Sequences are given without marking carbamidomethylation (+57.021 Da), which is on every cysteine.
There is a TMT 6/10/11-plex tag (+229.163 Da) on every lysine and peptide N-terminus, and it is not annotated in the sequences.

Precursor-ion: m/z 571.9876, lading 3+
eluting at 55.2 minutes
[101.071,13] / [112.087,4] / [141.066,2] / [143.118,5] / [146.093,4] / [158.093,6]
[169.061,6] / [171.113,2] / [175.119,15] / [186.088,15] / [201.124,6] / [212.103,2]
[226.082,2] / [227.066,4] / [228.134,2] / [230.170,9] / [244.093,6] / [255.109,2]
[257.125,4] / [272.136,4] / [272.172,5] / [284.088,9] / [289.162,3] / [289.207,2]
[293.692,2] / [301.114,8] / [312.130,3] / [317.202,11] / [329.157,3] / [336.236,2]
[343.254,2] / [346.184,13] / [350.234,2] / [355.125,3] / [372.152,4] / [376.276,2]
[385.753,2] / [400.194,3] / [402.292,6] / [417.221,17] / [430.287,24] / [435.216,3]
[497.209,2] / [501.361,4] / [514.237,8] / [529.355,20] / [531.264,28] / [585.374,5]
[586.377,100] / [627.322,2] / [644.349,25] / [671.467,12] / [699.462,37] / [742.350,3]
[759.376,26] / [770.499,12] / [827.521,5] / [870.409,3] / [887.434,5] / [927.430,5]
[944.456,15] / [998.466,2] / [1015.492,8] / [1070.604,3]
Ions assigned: 175.119: y1 +R, 289.162: y2 +N, 346.184: y3 +G, 417.221: y4 +A, 531.264: y5 +N, 644.349: y6 +L, 759.376: y7 +D, 887.434: y8 +Q, 944.456: y9 +G, 1015.492: y10 +A, 317.202: b1 +S, 430.287: b2 +L, 529.355: b3 +V, 586.377: b4 +G, 699.462: b5 +I, 770.499: b6 +A, 827.521: b7 +G, 1070.604: b9 +QD, 158.093: y1-17, 272.136: y2-17, 329.157: y3-17, 400.194: y4-17, 514.237: y5-17, 627.322: y6-17, 742.350: y7-17, 870.409: y8-17, 435.216: y8-18(2+), 927.430: y9-17, 998.466: y10-17, 289.207: a1, 402.292: a2, 501.361: a3, 671.467: a5, 143.118: int GI-28, 171.113: int GI, 186.088: int GQ, 228.134: int LN, 244.093: int QD, 257.125: int AGQ, 301.114: int GQD, 372.152: int AGQD, 101.071: immonium Q, 112.087: immonium R-17, 230.170: whole tag
Rank 1: SLVGIAGQDLNAGNR
Estimated probability: 0.99
Modifications: only the fixed ones | Molecular formula: C69[13C]4H125N22[15N]O24 | Calculated mass: 1712.9372 Da | Precursor error: +2.2 ppm | Protein match: Lymphocyte cytosolic protein 1 (L-plastin) (LCP1, A0A669DPK6) | Organism: Oreochromis niloticus | Measured neutral mass: 1712.941 Da | Termini: one end was not made by the enzyme

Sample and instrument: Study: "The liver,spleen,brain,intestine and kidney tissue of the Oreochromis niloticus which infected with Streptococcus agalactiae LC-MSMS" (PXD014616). The specimen is from Oreochromis niloticus niloticus. Experimental condition: fraction: 5. Proteolysis was carried out with trypsin. The mass spectrometer used was Q Exactive, with HCD as the fragmentation method.